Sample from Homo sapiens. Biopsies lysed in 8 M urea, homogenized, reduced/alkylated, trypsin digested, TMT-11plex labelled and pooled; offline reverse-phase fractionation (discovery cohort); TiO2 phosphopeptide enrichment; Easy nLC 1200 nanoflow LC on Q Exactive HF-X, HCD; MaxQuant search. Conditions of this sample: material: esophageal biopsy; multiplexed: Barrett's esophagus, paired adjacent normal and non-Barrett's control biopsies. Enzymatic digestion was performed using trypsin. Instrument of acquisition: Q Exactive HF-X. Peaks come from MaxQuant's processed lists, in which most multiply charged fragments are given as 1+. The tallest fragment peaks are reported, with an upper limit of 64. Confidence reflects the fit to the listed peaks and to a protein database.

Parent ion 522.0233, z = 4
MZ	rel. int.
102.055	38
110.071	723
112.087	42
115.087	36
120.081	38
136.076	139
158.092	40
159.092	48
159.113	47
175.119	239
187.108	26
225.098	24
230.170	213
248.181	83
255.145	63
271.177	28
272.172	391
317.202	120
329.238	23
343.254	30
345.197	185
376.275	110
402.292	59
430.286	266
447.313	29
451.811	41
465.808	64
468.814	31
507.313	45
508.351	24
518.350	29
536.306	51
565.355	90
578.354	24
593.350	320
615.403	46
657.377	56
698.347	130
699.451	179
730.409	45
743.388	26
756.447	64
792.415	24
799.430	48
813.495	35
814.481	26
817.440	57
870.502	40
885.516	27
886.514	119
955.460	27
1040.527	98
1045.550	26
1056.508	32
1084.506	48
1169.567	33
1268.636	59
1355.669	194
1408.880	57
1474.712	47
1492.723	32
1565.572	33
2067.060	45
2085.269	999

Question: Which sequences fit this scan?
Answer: (+229.16)-SLYHSVEWRPAEEPR, probability 99%

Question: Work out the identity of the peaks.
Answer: 175.119 y1+ +R; 272.172 y2+ +P; 698.347 y6+; 1040.527 y8+ +WR; 1169.567 y9+ +E; 1268.636 y10+ +V; 1355.669 y11+ +S; 1492.723 y12+ +H; 317.202 b1+ +(+229.16)-S; 430.286 b2+ +L; 593.350 b3+ +Y; 730.409 b4+ +H; 817.440 b5+ +S; 1045.550 b7+ +VE; 158.092 y1-NH3+; 255.145 y2-NH3+; 1474.712 y12-H2O+; 799.430 b5-H2O+; 402.292 a2+; 565.355 a3+; 159.113 internal SV-CO; 187.108 internal SV; 225.098 internal HS; 102.055 imm E; 110.071 imm H; 112.087 imm R-NH3; 136.076 imm Y; 159.092 imm W; 230.170 tag ion

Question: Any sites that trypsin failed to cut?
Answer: No missed sites.

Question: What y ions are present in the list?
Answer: y1, y2, y6, y8, y9, y10, y11 and y12.

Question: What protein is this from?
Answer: Procollagen galactosyltransferase 1 (COLGALT1, Q8NBJ5), residues 110 to 124.